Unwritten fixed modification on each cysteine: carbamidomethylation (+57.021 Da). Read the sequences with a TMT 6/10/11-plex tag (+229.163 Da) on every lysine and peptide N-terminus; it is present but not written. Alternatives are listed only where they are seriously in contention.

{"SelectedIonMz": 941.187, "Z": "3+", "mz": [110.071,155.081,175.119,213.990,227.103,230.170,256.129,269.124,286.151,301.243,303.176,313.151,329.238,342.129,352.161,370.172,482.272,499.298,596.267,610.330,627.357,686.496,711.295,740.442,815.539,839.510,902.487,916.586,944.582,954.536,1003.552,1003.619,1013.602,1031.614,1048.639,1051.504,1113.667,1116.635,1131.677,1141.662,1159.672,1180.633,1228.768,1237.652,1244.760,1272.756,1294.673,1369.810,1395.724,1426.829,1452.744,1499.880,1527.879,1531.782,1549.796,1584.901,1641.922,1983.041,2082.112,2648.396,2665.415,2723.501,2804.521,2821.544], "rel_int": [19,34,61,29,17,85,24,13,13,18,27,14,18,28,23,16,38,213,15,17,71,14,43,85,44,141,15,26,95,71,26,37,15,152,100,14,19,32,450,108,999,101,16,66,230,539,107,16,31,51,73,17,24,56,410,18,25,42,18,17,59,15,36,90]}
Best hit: VKEESQLPGTGGPEDVLQPVQR, probability 99%
Formula: C117[13C]8H207N31[15N]2O40
Theoretical neutral mass: 2820.5387 Da
Intensity explained: 91%
Cleavages seen: 19 of 21
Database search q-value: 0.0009
Organism: Homo sapiens
Order taken from the database: P13-E14, P19-V20
Marked peaks: 155.081 (int PG), 175.119 (y1), 227.103 (int PE), 230.170 (tag ion), 256.129 (int PGT), 286.151 (y2-NH3), 301.243 (a1), 303.176 (y2), 313.151 (int PGTG), 329.238 (b1), 342.129 (int PED), 370.172 (int PGTGG), 482.272 (y4-NH3), 499.298 (y4), 610.330 (y5-NH3), 627.357 (y5), 686.496 (b2), 740.442 (y6), 815.539 (b3), 839.510 (y7), 916.586 (a4), 944.582 (b4), 954.536 (y8), 1003.619 (a5), 1013.602 (b5-H2O), 1031.614 (b5), 1131.677 (a6), 1141.662 (b6-H2O), 1159.672 (b6), 1180.633 (y10), 1237.652 (y11), 1244.760 (a7), 1272.756 (b7), 1294.673 (y12), 1369.810 (b8), 1395.724 (y13), 1426.829 (b9), 1452.744 (y14), 1499.880 (a10), 1527.879 (b10), 1531.782 (y15-H2O), 1549.796 (y15), 1584.901 (b11), 1641.922 (b12), 1983.041 (b15), 2082.112 (b16), 2821.544 (precursor)

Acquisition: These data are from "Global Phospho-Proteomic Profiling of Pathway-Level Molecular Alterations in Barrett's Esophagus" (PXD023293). The sample was sourced from Homo sapiens. Digested with trypsin. Measurements were performed with Q Exactive HF-X as the instrument. Where isotope peaks gave a fragment's charge, it was converted to its singly charged m/z.